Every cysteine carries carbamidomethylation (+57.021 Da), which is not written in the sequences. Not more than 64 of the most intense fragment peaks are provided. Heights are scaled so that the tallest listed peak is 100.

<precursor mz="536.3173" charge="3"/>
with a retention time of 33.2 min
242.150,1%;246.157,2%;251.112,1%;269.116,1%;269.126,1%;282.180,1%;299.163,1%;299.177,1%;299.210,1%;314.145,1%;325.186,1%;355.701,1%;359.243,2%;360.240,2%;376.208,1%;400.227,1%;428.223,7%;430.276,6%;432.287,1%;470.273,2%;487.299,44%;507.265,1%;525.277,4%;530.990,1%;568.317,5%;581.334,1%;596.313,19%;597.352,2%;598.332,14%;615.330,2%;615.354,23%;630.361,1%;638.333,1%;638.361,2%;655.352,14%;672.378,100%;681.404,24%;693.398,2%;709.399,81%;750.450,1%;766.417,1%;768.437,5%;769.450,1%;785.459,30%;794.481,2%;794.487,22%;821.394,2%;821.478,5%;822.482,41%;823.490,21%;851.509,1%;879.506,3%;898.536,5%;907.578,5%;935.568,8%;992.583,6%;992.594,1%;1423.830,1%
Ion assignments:
672.38 → y7
709.40 → b7
487.30 → y5
822.48 → b8
785.46 → y8
681.40 → b14 2+
615.35 → y6
794.49 → a8
823.49 → b8 iso1
596.31 → b6
655.35 → y7-NH3
598.33 → y6-NH3
935.57 → b9
428.22 → b4
430.28 → y4
898.54 → y9
768.44 → y8-NH3
568.32 → a6
525.28 → b5
470.27 → y5-NH3
359.24 → y3
246.16 → y2
400.23 → a4
314.15 → internal GQGA
282.18 → internal PAI
507.27 → b5-H2O
992.59 → b10
242.15 → internal GAL
Sequence: AAERPAIIIGQGALAR [very high]
Modified residues: none; Error: -0.9 ppm; Cleavages seen: 11 of 15; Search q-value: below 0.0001; Protein: NADH-quinone oxidoreductase (nuoG, A0A0H3C8S6); Organism: Caulobacter vibrioides; Stretches of unproven order: A1-R4, A15-R16

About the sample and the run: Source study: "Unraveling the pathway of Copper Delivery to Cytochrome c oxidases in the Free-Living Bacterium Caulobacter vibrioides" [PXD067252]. The sample was prepared from Caulobacter vibrioides NA1000. The sample: strain: NA1000; material: whole cells. Proteins were subjected to digestion with trypsin. Instrument of acquisition: timsTOF Pro.